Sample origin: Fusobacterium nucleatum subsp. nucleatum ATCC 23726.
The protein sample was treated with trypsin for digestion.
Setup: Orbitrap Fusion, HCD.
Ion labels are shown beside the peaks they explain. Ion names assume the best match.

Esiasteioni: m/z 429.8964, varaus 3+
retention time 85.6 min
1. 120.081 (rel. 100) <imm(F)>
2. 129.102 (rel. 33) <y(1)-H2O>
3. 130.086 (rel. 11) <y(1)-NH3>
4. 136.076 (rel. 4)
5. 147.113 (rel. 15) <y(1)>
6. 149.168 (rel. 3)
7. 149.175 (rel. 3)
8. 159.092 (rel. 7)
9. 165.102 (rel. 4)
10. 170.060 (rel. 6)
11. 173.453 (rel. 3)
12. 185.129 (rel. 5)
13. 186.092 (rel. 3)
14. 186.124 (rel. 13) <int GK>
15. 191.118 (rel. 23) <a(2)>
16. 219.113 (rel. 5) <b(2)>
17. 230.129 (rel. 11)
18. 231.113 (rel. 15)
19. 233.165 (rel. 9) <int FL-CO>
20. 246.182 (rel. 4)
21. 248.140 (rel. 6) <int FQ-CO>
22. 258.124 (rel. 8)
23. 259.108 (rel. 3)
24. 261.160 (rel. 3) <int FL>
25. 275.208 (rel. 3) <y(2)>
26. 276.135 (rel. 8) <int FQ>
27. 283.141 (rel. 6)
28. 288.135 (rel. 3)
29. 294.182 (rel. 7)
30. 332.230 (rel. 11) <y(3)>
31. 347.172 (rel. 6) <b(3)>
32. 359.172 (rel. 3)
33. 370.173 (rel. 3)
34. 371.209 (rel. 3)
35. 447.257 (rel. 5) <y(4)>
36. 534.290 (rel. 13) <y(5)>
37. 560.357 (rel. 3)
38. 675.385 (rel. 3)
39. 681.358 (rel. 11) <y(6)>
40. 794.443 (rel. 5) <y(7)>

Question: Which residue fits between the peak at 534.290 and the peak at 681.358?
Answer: The gap amounts to 147.068; the matching residue is phenylalanine (F) at residue mass 147.068.

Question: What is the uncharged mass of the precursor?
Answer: Computed: 1286.667 Da. Method: (m/z − 1.00728) × 3.

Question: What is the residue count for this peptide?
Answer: 11 amino acid residues.

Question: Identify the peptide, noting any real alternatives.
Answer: AFQFLFSDGKK
Probability correct: 99%

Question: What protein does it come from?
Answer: Pyridoxamine 5'-phosphate oxidase family protein (pdxH3, D5RBV9), residues 28 to 38.

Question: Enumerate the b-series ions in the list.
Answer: b2 and b3.